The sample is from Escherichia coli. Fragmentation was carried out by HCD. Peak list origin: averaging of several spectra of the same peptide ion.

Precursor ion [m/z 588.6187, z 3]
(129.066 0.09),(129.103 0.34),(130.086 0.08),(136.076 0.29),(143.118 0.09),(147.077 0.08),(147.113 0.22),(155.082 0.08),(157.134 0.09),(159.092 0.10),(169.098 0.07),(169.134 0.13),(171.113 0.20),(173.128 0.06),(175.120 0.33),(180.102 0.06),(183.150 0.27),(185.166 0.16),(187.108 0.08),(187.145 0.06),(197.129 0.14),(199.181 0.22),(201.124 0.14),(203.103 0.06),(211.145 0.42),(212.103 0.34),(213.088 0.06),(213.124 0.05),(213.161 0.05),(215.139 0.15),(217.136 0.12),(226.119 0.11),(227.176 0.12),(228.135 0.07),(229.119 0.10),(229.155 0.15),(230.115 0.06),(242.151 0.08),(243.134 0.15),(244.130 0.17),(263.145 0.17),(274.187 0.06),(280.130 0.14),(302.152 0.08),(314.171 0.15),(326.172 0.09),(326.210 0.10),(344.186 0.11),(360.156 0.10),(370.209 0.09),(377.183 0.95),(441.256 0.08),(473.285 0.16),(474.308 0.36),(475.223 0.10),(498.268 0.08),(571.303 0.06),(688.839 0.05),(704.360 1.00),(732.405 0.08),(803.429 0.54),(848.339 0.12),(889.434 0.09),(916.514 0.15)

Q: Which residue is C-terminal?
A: Arginine [R].

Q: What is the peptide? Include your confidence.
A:
1) LGAQQC[Cysteinyl]QLVDDSLVR (99%)

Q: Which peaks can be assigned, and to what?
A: {"a_2": 143.118, "b_2": 171.113, "y_1": 175.120, "b_3": 242.151, "y_2": 274.187, "b_4": 370.209, "y_4": 474.308, "b_5": 498.268, "y_6": 704.360, "y_7": 803.429, "b_7": 848.339, "y_8": 916.514}

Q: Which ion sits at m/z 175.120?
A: It is y_1 at m/z 175.120: the last residue (R), charge 1+.

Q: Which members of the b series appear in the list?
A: b2, b3, b4, b5 and b7.

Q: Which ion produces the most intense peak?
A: The peak at m/z 704.360 is the ion y_6, which here means the last 6 residues (DDSLVR), charge 1+.

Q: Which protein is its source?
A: CTP synthase (pyrG, P0A7E5), residues 441 to 455.